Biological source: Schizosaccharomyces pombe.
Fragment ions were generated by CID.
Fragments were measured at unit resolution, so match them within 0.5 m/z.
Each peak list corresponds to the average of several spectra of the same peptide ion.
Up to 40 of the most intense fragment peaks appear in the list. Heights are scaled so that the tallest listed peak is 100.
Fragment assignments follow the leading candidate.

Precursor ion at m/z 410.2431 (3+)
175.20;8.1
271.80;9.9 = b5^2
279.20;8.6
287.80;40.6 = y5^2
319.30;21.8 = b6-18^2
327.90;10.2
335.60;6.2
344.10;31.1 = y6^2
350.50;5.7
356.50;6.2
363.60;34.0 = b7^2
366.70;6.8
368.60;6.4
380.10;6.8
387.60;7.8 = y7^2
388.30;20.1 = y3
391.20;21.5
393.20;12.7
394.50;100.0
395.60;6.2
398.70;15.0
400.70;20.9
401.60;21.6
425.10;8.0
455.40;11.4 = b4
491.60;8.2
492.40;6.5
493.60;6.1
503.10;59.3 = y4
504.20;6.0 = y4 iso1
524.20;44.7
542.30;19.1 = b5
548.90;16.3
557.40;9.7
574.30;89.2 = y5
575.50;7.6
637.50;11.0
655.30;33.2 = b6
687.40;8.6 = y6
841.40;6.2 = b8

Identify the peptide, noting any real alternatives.
ILEVSLADLQK
Certainty: 99%
Competing matches: nothing close

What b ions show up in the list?
b4, b5, b6, b7 and b8.

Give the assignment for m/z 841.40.
m/z 841.40 is assigned as b8, that is, the first 8 residues (ILEVSLAD), charge 1+.